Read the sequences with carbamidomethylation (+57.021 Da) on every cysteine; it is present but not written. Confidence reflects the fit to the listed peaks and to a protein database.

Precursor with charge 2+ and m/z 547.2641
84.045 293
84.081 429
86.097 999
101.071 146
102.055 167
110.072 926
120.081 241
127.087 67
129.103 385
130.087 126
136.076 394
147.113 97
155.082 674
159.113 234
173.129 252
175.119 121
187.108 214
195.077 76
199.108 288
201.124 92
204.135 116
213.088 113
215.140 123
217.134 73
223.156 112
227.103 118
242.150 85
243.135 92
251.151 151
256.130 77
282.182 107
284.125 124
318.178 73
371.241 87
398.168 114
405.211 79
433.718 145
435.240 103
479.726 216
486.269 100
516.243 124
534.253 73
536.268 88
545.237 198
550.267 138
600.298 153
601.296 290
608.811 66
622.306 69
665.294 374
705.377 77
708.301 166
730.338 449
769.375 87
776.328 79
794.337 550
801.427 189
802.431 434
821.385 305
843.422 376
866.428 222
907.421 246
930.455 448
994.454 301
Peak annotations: y1 +R 175.119; y3 +LM[+15.9949] 435.240; y4 +D 550.267; y5 +D 665.294; y6 +E 794.337; y7 +L 907.421; y8 +S 994.454; b2 +VS 187.108; y3-CH4SO 371.241; y4-CH4SO 486.269; y5-CH4SO 601.296; y6-CH4SO 730.338; y6-H2O 776.328; y7-CH4SO 843.422; y8-CH4SO 930.455; b3-H2O 282.182; a2 159.113; E-H2O immonium 84.045; L/I immonium 86.097; E immonium 102.055
Match: VSLEDDLM[+15.9949]R
Confidence: 99%
Other contenders: -
Mods: oxidation on M8
Molecular formula: C44H76N12O18S
Monoisotopic mass: 1092.5121 Da
Explained intensity: 41%
Bond coverage: 7 of 8
Precursor neutral mass: 1092.514 Da
Order taken from the database: L7-M8

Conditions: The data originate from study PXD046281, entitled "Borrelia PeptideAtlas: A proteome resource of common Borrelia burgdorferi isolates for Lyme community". Derived from Borreliella burgdorferi. Conditions of this sample: run type: fraction series; strain: B31-5A4; extract: total proteome, high pH reversed-phase fractionation; fraction: fraction 8.